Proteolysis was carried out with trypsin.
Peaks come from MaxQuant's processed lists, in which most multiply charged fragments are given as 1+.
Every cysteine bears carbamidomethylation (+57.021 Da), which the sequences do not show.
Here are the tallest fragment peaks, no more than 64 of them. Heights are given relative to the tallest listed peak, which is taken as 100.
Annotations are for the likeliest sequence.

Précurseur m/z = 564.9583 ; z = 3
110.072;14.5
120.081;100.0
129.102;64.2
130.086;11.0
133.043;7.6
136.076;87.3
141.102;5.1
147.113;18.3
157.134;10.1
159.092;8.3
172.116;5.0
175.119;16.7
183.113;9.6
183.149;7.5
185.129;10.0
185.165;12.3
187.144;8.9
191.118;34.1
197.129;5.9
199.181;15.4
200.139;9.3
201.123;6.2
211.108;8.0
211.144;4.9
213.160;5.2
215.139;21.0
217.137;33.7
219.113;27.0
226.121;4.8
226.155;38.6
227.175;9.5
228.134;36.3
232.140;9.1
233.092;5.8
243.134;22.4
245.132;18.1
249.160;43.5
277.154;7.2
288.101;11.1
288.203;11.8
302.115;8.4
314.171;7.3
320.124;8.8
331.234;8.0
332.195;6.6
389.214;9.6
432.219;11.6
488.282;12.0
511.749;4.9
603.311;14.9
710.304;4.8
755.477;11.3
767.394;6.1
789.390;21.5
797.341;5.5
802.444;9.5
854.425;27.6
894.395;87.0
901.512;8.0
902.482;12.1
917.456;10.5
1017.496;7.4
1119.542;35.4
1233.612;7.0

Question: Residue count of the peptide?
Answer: Residue count: 15.

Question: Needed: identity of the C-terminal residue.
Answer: Arginine [R].

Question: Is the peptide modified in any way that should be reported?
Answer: The answer is no.

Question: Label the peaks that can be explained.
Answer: {"175.119": "y1", "232.140": "y2", "432.219": "y4", "710.304": "y6", "797.341": "y7", "894.395": "y8", "511.749": "y9(2+)", "1119.542": "y10", "219.113": "b2", "332.195": "b3", "191.118": "a2", "314.171": "int ALE", "120.081": "imm(F)", "136.076": "imm(Y)"}

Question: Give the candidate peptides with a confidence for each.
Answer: FALEIPKPSYDAEGR [99%]

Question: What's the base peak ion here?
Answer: Assignment for m/z 120.081: imm(F), i.e. the immonium ion of phenylalanine.